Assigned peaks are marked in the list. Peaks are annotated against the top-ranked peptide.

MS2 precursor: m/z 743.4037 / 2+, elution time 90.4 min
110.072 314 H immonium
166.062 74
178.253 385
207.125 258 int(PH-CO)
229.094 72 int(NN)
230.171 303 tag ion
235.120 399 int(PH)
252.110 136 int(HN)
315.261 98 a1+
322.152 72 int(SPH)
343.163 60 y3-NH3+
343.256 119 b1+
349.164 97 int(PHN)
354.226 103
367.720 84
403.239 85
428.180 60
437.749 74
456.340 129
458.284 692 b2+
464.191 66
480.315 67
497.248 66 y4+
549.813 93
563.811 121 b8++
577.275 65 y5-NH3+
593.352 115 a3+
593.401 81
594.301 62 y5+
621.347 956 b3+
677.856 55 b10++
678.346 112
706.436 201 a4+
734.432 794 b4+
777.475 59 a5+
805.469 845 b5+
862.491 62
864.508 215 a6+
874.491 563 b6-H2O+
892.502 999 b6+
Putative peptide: [+229.1629]-LDYLASPHNNL - 0.99
Modifications: a TMT 6/10/11-plex tag on the N-terminus | Matched intensity: 84% | Bond coverage: 9 of 10 | Neutral mass: 1484.793 Da | Peptide ends: one end was not made by the enzyme | Order taken from the database: none

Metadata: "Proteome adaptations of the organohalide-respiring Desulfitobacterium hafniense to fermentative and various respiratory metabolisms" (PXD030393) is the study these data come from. The sample derives from Desulfitobacterium hafniense DCB-2. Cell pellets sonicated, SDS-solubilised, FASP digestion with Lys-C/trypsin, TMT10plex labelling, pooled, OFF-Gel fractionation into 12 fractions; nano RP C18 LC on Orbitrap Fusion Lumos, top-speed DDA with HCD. The proteins underwent trypsin digestion. The spectra come from Orbitrap Fusion Lumos, and fragmentation was by HCD.